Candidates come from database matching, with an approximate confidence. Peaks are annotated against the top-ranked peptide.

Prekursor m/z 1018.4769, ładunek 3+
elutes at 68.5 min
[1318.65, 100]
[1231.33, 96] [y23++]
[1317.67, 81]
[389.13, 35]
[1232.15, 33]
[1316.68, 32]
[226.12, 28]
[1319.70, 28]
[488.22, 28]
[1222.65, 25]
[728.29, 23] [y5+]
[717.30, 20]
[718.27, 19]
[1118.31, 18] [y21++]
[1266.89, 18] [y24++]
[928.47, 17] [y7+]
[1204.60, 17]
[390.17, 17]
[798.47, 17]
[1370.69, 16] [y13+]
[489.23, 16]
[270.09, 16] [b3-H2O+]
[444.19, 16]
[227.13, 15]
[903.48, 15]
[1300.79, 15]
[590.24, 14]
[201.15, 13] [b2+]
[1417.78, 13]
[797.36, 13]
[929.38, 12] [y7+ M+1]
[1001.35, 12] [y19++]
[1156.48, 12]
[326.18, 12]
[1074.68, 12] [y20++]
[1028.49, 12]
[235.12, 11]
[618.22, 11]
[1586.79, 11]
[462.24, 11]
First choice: LSSFSAPESFESQANTGGTGAVSIWEHEK
Confidence: 0.90
Elemental formula: C133H197N35O48
Theoretical neutral mass: 3052.4050 Da
Precursor error: +1.3 ppm
Share of listed intensity explained: 27%
Precursor neutral mass: 3052.409 Da

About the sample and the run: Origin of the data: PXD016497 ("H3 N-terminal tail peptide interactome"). The sample comes from Xenopus laevis. Proteolytic enzyme: trypsin. The instrument in this experiment was Orbitrap Fusion; ions were fragmented by HCD. MS2 resolution: low (0.5 m/z tolerance).